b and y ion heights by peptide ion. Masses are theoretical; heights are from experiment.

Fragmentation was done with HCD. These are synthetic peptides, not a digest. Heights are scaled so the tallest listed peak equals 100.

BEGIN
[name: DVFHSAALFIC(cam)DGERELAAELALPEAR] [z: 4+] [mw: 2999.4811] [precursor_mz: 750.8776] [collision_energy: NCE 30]
ProductMz	Rel. Int.	Ion
472.251	100	y4
1116.523	54	b20^2+
656.373	48	y6
585.336	33	y5
988.489	25	b9
950.465	24	y17^2+
841.420	22	b8
1016.483	19	b18^2+
1052.002	19	b19^2+
246.156	16	y2
769.457	15	y7
870.450	15	y16^2+
980.965	15	b17^2+
236.629	14	y4^2+
728.336	13	b7
1101.573	12	b10
175.119	11	y1
1208.584	11	b22^2+
924.423	8	b16^2+
1007.007	7	y18^2+
293.171	6	y5^2+
969.536	6	y9
812.936	5	y15^2+
494.748	4	b9^2+
499.230	3	b4
880.446	3	y24^3+
215.103	2	b2
551.290	2	b10^2+
586.262	2	b5
END

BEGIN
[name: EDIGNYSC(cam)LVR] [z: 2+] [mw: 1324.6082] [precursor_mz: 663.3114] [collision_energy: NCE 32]
ProductMz	Rel. Int.	Ion
968.462	100	y8
634.334	61	y5
797.397	47	y6
245.077	43	b2
911.440	29	y7
175.119	19	y1
547.302	19	y4
1081.546	12	y9
274.187	10	y2
387.271	8	y3
358.161	3	b3
1196.573	2	y10
415.182	1	b4
529.225	1	b5
END

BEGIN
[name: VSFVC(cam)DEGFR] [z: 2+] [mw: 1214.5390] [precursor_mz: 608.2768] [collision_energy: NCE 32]
ProductMz	Rel. Int.	Ion
783.309	100	y6
882.377	50	y7
1029.446	27	y8
1116.478	25	y9
508.251	23	y4
623.278	21	y5
187.108	13	b2
379.209	12	y3
334.176	10	b3
441.692	7	y7^2+
175.119	6	y1
392.158	6	y6^2+
515.227	3	y8^2+
433.245	2	b4
322.187	1	y2
END

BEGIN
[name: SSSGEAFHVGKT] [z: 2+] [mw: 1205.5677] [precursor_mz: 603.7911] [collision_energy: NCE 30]
ProductMz	Rel. Int.	Ion
516.759	100	y10^2+
1032.511	80	y10
175.071	77	b2
305.182	69	y3
945.479	68	y9
759.415	62	y7
560.275	58	y11^2+
541.309	55	y5
404.250	45	y4
688.378	38	y6
902.400	30	b9
473.243	28	y9^2+
803.332	28	b8
888.457	23	y8
120.066	21	y1
544.262	21	b11^2+
248.160	20	y2
959.422	14	b10
519.205	10	b6
448.167	8	b5
666.273	8	b7
1119.543	7	y11
319.125	6	b4
380.211	6	y7^2+
444.732	4	y8^2+
END

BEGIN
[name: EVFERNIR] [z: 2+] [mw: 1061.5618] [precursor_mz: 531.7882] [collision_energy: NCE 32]
ProductMz	Rel. Int.	Ion
467.267	100	y7^2+
175.119	78	y1
279.677	60	y4^2+
229.118	33	b2
775.373	25	b6
888.457	25	b7
402.246	23	y3
417.733	19	y6^2+
288.203	12	y2
661.330	8	b5
834.458	6	y6
344.198	5	y5^2+
558.347	4	y4
376.187	3	b3
687.390	2	y5
END

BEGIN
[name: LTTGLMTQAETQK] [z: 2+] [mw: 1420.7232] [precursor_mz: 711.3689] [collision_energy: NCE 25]
ProductMz	Rel. Int.	Ion
936.445	100	y8
805.405	83	y7
1207.599	65	y11
1106.551	50	y10
604.303	28	y11^2+
1049.530	26	y9
576.299	25	y5
215.139	24	b2
704.357	20	y6
373.208	17	b4
505.262	17	y4
376.219	16	y3
486.292	15	b5
654.827	15	y12^2+
147.113	11	y1
275.171	4	y2
468.726	4	y8^2+
553.779	4	y10^2+
617.333	4	b6
1308.646	4	y12
403.206	3	y7^2+
846.439	3	b8
END

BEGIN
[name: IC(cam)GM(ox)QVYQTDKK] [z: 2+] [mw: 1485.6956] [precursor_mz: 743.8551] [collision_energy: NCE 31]
ProductMz	Rel. Int.	Ion
687.313	100	y11^2+
782.404	76	y6
1213.588	76	y10
275.208	55	y2
274.122	50	b2
491.282	36	y4
881.473	36	y7
1009.531	30	y8
607.298	27	y10^2+
331.143	23	b3
619.341	21	y5
147.113	20	y1
390.235	15	y3
705.306	15	b6
478.179	14	b4
578.787	11	y9^2+
1373.619	8	y11
606.237	7	b5
1212.502	6	b10
868.369	5	b7
1156.567	5	y9
505.269	3	y8^2+
END

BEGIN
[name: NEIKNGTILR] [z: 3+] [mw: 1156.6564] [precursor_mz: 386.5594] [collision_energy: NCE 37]
ProductMz	Rel. Int.	Ion
288.203	100	y2
175.119	67	y1
401.287	61	y3
673.399	53	y6
559.356	24	y5
502.335	9	y4
801.494	8	y7
244.093	7	b2
201.147	2	y3^2+
243.140	2	b4^2+
300.161	2	b5^2+
END

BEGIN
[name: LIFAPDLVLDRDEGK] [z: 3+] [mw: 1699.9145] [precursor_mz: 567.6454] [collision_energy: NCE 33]
ProductMz	Rel. Int.	Ion
628.828	100	y11^2+
832.416	27	y7
737.880	26	y13^2+
227.175	25	b2
664.346	22	y12^2+
931.484	17	y8
522.788	16	y9^2+
1256.648	13	y11
204.134	12	y2
719.332	10	y6
604.305	9	y5
1044.568	9	y9
147.113	8	y1
1159.595	7	y10
333.177	5	y3
580.301	5	y10^2+
374.244	4	b3
466.246	2	y8^2+
794.422	2	y14^2+
448.204	1	y4
657.361	1	b6
END

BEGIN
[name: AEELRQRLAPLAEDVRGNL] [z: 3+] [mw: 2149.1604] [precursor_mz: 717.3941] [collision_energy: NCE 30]
ProductMz	Rel. Int.	Ion
796.923	100	b14^2+
558.336	64	y5
END

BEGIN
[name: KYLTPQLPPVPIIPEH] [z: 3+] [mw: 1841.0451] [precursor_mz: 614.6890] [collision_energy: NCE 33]
ProductMz	Rel. Int.	Ion
382.172	100	y3
499.787	60	y9^2+
156.077	47	y1
353.200	47	y6^2+
705.393	34	y6
844.493	33	b7
495.256	19	y4
731.409	18	b6
471.276	13	b8^2+
506.297	13	b4
366.208	7	b6^2+
422.750	7	b7^2+
998.567	7	y9
901.514	5	y8
1137.667	5	b10
285.119	4	y2
405.250	4	b3
519.803	4	b9^2+
603.350	3	b5
608.340	3	y5
451.261	2	y8^2+
804.461	2	y7
END

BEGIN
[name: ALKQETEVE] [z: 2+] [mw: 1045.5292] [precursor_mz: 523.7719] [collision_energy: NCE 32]
ProductMz	Rel. Int.	Ion
148.060	100	y1
800.415	50	b7
247.129	42	y2
862.415	17	y7
671.372	15	b6
570.325	10	b5
185.128	8	b2
441.282	8	b4
899.483	8	b8
400.711	6	b7^2+
END

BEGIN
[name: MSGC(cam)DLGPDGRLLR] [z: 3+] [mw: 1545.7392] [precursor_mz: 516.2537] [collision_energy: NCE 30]
ProductMz	Rel. Int.	Ion
708.357	100	y13^2+
664.841	68	y12^2+
498.801	31	y9^2+
556.315	21	y10^2+
442.259	19	y8^2+
307.708	14	y5^2+
636.330	10	y11^2+
219.080	9	b2
614.410	6	y5
175.119	5	y1
413.748	3	y7^2+
END

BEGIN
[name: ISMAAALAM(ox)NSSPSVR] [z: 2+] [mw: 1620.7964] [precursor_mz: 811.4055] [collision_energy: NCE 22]
ProductMz	Rel. Int.	Ion
458.272	100	y4
964.452	95	y9
1077.507	65	b11
893.415	45	y8
1148.573	40	y11
1164.539	35	b12
658.359	30	b7
746.379	25	y7
175.119	20	y1
632.336	20	y6
1219.610	20	y12
474.238	15	b5
711.347	15	y14^2+
729.396	15	b8
876.432	15	b9
403.201	10	b4
645.827	10	y13^2+
990.475	10	b10
332.164	5	b3
754.863	5	y15^2+
1290.647	5	y13
1447.692	5	b15
END